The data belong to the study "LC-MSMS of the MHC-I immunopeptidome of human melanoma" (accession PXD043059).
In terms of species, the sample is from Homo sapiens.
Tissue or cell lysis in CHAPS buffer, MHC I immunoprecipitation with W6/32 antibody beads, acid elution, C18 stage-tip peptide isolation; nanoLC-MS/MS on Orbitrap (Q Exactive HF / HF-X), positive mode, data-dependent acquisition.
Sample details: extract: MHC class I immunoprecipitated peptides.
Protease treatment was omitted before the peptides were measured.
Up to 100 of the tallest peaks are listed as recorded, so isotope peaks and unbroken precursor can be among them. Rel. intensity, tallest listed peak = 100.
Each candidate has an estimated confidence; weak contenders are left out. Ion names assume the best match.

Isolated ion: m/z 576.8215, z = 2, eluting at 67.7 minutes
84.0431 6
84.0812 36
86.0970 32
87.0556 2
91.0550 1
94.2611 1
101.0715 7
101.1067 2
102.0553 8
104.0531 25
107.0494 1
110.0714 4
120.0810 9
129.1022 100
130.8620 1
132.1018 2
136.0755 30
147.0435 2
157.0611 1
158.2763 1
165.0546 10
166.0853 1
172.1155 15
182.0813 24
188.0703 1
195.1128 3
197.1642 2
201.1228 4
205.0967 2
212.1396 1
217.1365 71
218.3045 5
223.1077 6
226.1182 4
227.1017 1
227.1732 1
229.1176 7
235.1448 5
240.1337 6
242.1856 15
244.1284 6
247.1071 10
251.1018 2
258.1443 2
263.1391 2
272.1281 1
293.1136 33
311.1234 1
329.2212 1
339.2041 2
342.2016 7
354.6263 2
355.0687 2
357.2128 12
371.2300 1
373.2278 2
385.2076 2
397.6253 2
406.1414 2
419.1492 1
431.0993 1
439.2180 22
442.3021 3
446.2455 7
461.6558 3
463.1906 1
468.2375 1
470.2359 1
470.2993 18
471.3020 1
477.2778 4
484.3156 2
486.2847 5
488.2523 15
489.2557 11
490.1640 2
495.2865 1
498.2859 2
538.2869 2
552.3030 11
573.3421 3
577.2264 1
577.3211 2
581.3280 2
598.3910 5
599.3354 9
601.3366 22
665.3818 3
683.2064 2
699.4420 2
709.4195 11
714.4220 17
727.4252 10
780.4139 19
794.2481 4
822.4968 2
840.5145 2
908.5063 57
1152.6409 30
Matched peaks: 182.0813 y1, 311.1234 y2, 439.2180 y3, 552.3030 y4, 665.3818 y5, 780.4139 y6, 908.5063 y7, 373.2278 b3, 488.2523 b4, 601.3366 b5, 714.4220 b6, 486.2847 b8²⁺, 293.1136 y2-H2O, 446.2455 y7-NH3²⁺, 477.2778 b8-H2O²⁺, 217.1365 a2, 573.3421 a5, 201.1228 int(DI-CO), 227.1732 int(II), 229.1176 int(DI), 240.1337 int(KE-H2O), 242.1856 int(LK), 244.1284 int(KD), 258.1443 int(KE), 342.2016 int(DII), 357.2128 int(LKD), 371.2300 int(IKE), 470.2993 int(LKDI), 484.3156 int(IIKE), 84.0431 immonium E-H2O, 84.0812 immonium K-NH3, 86.0970 immonium L/I, 101.1067 immonium K, 102.0553 immonium E, 104.0531 immonium M, 136.0755 immonium Y, 471.3020 int(LKDI) iso1
Plausible peptides:
1. MLKDIIKEY, 0.99
Modifications: none
Elemental formula: C53H89N11O15S
Monoisotopic mass: 1151.6260 Da
Intensity explained: 62%
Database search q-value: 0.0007
Measured neutral mass: 1151.628 Da
Order not fixed by the main ion series: M1-L2